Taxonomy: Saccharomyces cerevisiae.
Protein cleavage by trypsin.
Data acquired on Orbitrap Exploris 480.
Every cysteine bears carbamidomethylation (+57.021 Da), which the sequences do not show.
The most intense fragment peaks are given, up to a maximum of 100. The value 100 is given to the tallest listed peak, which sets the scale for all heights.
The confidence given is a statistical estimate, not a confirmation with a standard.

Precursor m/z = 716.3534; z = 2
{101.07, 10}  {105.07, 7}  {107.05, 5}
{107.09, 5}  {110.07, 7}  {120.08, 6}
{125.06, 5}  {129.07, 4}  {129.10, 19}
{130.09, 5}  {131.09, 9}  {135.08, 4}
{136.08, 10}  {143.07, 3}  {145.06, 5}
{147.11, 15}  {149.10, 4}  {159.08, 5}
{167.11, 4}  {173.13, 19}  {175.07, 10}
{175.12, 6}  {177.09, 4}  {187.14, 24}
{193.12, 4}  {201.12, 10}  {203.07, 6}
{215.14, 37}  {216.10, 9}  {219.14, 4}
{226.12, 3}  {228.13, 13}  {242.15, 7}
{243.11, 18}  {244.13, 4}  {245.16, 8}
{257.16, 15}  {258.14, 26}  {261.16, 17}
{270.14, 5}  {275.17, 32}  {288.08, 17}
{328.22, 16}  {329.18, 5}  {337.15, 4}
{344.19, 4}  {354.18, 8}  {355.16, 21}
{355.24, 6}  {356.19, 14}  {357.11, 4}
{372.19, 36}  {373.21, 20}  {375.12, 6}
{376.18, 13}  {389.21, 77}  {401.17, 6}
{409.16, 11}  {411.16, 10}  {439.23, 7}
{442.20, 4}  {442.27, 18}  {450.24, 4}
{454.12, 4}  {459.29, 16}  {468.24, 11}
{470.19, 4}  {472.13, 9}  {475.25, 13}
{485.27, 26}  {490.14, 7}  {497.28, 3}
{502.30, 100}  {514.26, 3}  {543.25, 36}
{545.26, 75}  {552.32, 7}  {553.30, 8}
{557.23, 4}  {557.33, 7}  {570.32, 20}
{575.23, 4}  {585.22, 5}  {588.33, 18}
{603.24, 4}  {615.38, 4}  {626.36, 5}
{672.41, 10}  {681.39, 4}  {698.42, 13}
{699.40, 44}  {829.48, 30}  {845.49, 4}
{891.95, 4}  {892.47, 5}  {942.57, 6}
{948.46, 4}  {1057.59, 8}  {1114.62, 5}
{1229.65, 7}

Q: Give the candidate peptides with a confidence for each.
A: DSN(deam)GDIIQLVDNK
Match confidence: confident

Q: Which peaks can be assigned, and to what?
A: 101.07 immonium Q | 129.10 y1-H2O+ | 130.09 y1-NH3+ | 147.11 y1+ | 175.07 a2+ | 203.07 b2+ | 244.13 y2-NH3+ | 261.16 y2+ | 357.11 b4-H2O+ | 375.12 b4+ | 376.18 y3+ | 472.13 b5-H2O+ | 475.25 y4+ | 490.14 b5+ | 570.32 y5-H2O+ | 575.23 a6+ | 585.22 b6-H2O+ | 588.33 y5+ | 603.24 b6+ | 829.48 y7+ | 942.57 y8+ | 1057.59 y9+ | 1114.62 y10+ | 1229.65 y11+

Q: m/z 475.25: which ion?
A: The peak at m/z 475.25 comes from y4+, that is, the last 4 residues (VDNK), charge 1+.

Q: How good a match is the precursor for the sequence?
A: m/z (calc) = 716.3517; error = +2.3 ppm.

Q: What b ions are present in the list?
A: b2, b4, b5 and b6.

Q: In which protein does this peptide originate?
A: Aspartate--tRNA ligase, mitochondrial (MSD1, P15179), residues 74 to 86.